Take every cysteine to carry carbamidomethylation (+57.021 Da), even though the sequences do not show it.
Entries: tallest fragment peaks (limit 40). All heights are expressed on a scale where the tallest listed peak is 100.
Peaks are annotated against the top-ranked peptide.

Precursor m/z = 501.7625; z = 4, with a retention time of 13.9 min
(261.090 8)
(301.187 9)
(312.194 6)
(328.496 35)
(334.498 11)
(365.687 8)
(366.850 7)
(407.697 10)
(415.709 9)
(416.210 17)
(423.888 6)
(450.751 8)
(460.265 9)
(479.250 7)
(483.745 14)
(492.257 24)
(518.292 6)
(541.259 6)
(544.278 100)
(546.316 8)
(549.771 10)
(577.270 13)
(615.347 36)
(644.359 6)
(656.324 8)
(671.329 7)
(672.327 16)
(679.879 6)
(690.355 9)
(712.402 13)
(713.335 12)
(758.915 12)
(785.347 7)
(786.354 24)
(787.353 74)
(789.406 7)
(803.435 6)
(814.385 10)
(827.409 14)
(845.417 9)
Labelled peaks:
  261.090 b2
  518.292 y5
  541.259 b11-NH3^2
  549.771 b11^2
  615.347 y6
  644.359 y13^2
  679.879 y14^2
  712.402 y7
  758.915 y16^2
Match: MENLGTAGARPPPPPGGEKK
Estimated confidence: very likely, 90%
Other possibilities: none
Modifications: none | Formula: C86H142N26O27S | Calculated monoisotopic mass: 2003.0258 Da | Bond coverage: 8 of 19 | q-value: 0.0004 | Source protein: Cell shape determination protein CcmA (MXAN_7475, Q1CVJ5) | Species: Myxococcus xanthus | Precursor neutral mass: 2003.021 Da | Residues whose order the peaks leave open: M1-E2, N3-L4, G5-T6, G8-P11, G16-K20

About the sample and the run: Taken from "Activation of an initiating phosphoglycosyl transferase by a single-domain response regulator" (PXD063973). Taxonomy: Myxococcus xanthus DK 1622. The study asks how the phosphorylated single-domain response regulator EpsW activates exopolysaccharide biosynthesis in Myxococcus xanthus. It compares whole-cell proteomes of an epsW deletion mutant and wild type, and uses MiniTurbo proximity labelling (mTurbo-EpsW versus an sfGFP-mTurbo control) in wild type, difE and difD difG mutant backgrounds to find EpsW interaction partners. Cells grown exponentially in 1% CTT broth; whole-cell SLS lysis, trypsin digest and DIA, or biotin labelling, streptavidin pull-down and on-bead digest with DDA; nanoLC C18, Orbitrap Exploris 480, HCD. The protease used was trypsin. Acquisition: HCD on Orbitrap Exploris 480.